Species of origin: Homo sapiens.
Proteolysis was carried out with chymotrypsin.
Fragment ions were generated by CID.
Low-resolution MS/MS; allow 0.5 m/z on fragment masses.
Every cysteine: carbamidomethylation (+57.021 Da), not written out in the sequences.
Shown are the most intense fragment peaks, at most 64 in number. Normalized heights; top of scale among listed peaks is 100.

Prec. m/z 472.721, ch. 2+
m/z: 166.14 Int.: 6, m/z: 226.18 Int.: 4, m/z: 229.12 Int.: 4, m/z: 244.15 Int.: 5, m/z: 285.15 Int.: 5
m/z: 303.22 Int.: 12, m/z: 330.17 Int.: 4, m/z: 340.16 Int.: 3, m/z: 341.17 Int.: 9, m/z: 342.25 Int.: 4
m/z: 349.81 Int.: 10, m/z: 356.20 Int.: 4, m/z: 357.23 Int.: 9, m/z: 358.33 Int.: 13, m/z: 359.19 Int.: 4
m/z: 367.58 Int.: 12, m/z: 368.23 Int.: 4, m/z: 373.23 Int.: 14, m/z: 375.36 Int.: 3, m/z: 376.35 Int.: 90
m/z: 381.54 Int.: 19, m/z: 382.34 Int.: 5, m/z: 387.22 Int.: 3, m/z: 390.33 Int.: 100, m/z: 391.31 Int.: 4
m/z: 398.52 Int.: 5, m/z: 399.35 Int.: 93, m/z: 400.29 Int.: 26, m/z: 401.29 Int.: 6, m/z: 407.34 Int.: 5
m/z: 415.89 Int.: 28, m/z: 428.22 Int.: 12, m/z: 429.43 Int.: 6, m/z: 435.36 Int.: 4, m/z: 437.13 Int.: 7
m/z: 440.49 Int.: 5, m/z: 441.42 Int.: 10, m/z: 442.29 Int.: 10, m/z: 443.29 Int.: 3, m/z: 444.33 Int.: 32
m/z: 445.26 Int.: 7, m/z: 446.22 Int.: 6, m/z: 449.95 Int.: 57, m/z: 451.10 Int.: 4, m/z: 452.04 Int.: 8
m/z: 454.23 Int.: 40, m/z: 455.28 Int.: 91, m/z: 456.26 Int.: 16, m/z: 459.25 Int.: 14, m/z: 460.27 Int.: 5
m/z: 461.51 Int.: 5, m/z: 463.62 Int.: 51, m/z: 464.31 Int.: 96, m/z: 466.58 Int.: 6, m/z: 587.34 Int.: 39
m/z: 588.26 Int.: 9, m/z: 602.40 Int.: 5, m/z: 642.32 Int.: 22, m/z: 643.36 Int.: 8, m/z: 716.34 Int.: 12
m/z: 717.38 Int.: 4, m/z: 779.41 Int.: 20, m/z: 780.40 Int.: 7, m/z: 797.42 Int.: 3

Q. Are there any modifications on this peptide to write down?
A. No, nothing to report.

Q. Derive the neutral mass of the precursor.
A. Neutral mass: 943.427 Da; formula: (m/z − 1.00728) × 2.

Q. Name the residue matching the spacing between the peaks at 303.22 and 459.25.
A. Measured gap 156.03 versus residue mass 156.10: a match to arginine (R).

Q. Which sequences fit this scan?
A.
1. GGNEQRHF (confident)

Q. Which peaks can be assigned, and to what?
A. y1 (166.14); y2 (303.22); y3 (459.25); y4 (587.34); y5 (716.34); y6²⁺ (415.89); y7²⁺ (444.33); b3 (229.12); b6 (642.32); b7 (779.41); b7²⁺ (390.33); y2-H2O (285.15); y3-NH3 (442.29); y5-H2O²⁺ (349.81); b4-H2O (340.16); b4-NH3 (341.17); a4 (330.17); precursor-H2O²⁺ (463.62); y3-NH3+i (443.29); y3+i (460.27); y4+i (588.26); b6+i (643.36); y5+i (717.38); b7+i (780.40)